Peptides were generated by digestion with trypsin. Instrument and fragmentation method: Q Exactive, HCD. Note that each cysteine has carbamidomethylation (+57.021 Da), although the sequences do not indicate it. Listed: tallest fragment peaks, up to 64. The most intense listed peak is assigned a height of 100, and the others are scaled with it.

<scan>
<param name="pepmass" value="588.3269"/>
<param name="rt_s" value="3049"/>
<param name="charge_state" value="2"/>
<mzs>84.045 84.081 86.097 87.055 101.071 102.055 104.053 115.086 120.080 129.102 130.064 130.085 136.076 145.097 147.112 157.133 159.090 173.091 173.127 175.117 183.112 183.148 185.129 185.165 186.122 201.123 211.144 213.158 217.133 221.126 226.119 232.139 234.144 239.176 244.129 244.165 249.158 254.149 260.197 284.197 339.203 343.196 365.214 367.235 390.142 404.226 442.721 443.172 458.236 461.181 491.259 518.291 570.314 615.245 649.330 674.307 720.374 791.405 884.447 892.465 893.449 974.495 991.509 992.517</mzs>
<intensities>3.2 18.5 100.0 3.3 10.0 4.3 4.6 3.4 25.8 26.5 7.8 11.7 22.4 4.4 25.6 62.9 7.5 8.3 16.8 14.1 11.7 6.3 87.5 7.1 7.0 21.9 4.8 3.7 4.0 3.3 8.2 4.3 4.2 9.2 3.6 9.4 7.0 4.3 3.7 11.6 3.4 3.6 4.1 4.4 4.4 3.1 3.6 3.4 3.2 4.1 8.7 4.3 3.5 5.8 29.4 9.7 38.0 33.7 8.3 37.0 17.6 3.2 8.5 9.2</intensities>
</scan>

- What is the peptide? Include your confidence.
  ALVTAAGTCAIK - 0.99

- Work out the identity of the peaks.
  imm K-NH3 (84.081) | imm L/I (86.097) | y1-H2O (129.102) | y1-NH3 (130.085) | int(TA-CO) (145.097) | y1 (147.112) | a2 (157.133) | int(TA) (173.091) | int(VT-CO) (173.127) | int(VT-H2O) (183.112) | b2 (185.129) | int(LV-CO) (185.165) | int(VT) (201.123) | int(LV) (213.158) | int(TAA-H2O) (226.119) | int(TAA) (244.129) | y2 (260.197) | b3 (284.197) | int(VTAA) (343.196) | b4-H2O (367.235) | int(AGTC) (390.142) | y4 (491.259) | y6 (649.330) | y7 (720.374) | y8 (791.405) | y9 (892.465) | y10-NH3 (974.495) | y10 (991.509) | y10 isotope (992.517)

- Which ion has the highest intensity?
  m/z 86.097 is identified as imm L/I, representing the immonium ion of leucine or isoleucine.